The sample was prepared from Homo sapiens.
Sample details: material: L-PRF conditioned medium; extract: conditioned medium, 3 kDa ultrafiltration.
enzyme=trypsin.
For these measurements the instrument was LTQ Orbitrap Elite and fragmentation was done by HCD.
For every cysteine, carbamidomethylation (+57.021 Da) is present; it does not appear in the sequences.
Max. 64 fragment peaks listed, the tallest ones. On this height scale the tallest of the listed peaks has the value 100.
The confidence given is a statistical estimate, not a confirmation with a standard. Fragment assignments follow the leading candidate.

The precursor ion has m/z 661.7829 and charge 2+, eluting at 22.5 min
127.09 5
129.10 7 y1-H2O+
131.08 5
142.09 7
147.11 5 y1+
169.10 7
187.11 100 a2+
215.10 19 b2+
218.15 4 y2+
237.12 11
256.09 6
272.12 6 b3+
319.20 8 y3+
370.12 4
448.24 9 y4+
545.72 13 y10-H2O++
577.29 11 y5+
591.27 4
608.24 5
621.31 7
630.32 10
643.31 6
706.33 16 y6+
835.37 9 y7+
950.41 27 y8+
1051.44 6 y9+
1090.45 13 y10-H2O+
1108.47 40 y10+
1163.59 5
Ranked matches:
#1 DVGTDEEEETAK: high, 99%
Backbone bonds with an ion: 10 of 11
Protein: Endoplasmin (HSP90B1, P14625)
Location: 783-794
Species: Homo sapiens
Neutral mass: 1321.551 Da
Cleavage: one end was not made by the enzyme